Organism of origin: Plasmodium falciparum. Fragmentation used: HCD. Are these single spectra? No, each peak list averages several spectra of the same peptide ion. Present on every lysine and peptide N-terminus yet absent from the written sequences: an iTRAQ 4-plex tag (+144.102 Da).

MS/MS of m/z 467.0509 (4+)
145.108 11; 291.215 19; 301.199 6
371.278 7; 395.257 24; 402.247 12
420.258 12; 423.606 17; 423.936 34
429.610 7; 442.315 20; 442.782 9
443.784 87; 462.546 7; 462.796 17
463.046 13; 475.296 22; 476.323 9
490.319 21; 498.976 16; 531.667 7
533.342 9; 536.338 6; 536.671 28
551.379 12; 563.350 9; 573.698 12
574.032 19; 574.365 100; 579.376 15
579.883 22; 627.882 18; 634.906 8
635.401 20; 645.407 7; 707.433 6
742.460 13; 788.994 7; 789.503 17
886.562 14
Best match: LLAHQKPPKEK [near certain]
Formula: C75[13C]12H149N21[15N]4O19 | Intensity explained: 61% | Residues whose order the peaks leave open: P8-K9
Annotated peaks:
* 291.215 = y1
* 420.258 = y2
* 789.503 = y4
* 395.257 = y4²⁺
* 886.562 = y5
* 443.784 = y5²⁺
* 579.883 = y6²⁺
* 429.610 = y7³⁺
* 475.296 = y8³⁺
* 498.976 = y9³⁺
* 536.671 = y10³⁺
* 371.278 = b2
* 442.315 = b3
* 579.376 = b4
* 707.433 = b5
* 490.319 = b6²⁺
* 402.247 = y2-H2O
* 634.906 = y7-H2O²⁺
* 635.401 = y7-NH3²⁺
* 551.379 = a4
* 462.546 = precursor-H2O⁴⁺
* 462.796 = precursor-NH3⁴⁺
* 145.108 = intact tag
* 463.046 = precursor-NH3⁴⁺ iso1